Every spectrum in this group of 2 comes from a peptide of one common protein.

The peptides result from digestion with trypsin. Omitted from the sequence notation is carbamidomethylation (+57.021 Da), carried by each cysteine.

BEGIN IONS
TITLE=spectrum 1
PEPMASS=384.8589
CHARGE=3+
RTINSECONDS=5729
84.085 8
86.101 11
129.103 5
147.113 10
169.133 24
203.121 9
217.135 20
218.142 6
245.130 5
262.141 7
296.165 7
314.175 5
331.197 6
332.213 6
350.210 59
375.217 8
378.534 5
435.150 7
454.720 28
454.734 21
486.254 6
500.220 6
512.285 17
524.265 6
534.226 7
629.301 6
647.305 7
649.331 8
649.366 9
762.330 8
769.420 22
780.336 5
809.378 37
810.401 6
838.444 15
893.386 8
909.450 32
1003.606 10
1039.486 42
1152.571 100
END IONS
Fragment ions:
129.103: y1-H2O
147.113: y1
217.135: a2
245.130: b2
262.141: y2
375.217: y3
454.720: y7(2+)
512.285: y4
534.226: int. VCHH
649.331: y5
809.378: y6
1039.486: y8
1152.571: prec
Rank 1: LMVCHHLDK
Posterior probability: 0.99
Alternatives: nothing close

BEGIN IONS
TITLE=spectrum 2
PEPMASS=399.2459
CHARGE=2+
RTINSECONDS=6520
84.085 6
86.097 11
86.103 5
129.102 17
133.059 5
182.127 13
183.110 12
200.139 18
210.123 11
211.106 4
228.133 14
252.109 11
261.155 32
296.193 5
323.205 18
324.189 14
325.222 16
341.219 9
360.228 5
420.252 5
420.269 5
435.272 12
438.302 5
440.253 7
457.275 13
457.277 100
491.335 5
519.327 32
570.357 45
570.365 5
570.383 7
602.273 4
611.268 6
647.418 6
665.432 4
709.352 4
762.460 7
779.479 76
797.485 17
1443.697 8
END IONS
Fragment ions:
86.097: imm(L/I)
133.059: y1
200.139: a2
210.123: b2-H2O
211.106: b2-NH3
228.133: b2
261.155: y2
323.205: b3-H2O
324.189: b3-NH3
325.222: int. PVK
341.219: b3
360.228: y3
420.269: b4-H2O
440.253: y4-NH3
457.277: y4
519.327: b5-H2O
570.365: y5
647.418: b6-H2O
665.432: b6
797.485: prec
Rank 1: QVLPVKN
Posterior probability: 0.99
Alternatives: nothing close

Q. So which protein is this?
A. Urease subunit beta (ureB, P69996, Helicobacter pylori).

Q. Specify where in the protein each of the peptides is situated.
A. LMVCHHLDK (318-326), QVLPVKN (512-518).

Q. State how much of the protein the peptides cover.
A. They cover 16 of 569 residues (3%).